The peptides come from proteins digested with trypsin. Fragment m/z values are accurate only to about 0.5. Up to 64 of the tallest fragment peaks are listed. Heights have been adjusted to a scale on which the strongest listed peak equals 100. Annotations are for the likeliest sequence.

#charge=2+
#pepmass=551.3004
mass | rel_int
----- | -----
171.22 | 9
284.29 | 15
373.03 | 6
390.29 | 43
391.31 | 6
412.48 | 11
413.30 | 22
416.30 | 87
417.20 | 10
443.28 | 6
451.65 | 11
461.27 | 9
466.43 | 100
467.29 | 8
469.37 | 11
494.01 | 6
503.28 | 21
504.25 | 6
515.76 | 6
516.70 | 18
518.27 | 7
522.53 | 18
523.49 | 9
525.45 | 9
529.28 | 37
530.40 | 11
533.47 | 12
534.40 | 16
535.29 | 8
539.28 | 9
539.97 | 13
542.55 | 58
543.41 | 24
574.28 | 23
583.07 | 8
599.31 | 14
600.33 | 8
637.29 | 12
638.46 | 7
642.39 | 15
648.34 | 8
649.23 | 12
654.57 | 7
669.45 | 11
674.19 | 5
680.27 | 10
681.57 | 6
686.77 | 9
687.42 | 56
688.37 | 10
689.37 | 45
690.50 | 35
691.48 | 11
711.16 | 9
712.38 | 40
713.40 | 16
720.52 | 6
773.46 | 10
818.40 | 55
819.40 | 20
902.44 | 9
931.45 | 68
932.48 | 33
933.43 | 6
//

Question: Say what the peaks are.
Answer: 171.22 [b2+] | 284.29 [b3+] | 390.29 [y3+] | 391.31 [y3+ isotope] | 413.30 [b4+] | 466.43 [y7++] | 503.28 [y4+] | 504.25 [y4+ isotope] | 515.76 [y8++] | 542.55 [p-H2O++] | 599.31 [b5+] | 689.37 [y5+] | 712.38 [b6+] | 713.40 [b6+ isotope] | 818.40 [y6+] | 819.40 [y6+ isotope] | 931.45 [y7+] | 932.48 [y7+ isotope]

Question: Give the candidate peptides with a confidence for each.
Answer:
1) AVIEWLNEK 0.99

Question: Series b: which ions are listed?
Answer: b2, b3, b4, b5 and b6.

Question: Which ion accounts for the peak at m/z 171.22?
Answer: m/z 171.22 is labelled b2+, which refers to the first 2 residues (AV), charge 1+.

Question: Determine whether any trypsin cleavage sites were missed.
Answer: There are none.